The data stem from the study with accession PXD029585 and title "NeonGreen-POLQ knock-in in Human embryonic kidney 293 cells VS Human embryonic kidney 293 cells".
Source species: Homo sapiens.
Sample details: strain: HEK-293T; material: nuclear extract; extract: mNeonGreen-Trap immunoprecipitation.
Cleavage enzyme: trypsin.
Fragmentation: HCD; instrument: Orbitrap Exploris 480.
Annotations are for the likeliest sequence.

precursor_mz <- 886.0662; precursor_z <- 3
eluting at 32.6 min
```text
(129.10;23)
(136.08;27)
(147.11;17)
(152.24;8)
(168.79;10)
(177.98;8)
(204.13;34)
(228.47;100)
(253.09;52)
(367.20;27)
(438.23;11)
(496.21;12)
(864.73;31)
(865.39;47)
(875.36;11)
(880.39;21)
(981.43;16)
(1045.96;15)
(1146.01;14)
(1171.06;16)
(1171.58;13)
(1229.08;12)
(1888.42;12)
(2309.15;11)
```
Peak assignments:
147.11: y1
204.13: y2
367.20: y3
438.23: y4
253.09: b2
496.21: b4
875.36: b16(2+)
981.43: b18(2+)
129.10: y1-18
864.73: p-64(3+)
880.39: p-17(3+)
136.08: immonium Y
Match: HDKDM[+15.9949]EEDRASSSSGTIVQEAYGK
Probability: 90%
Molecular formula: C107H170N32O45S
Monoisotopic mass: 2655.1719 Da
Precursor error: +1.9 ppm
Explained intensity: 52%
Source protein: Nesprin-2 (SYNE2, Q8WXH0)
Species: Homo sapiens
Residues the ladder does not order: H1-D2, K3-D4, M5-T16, I17-V18, Q19-E20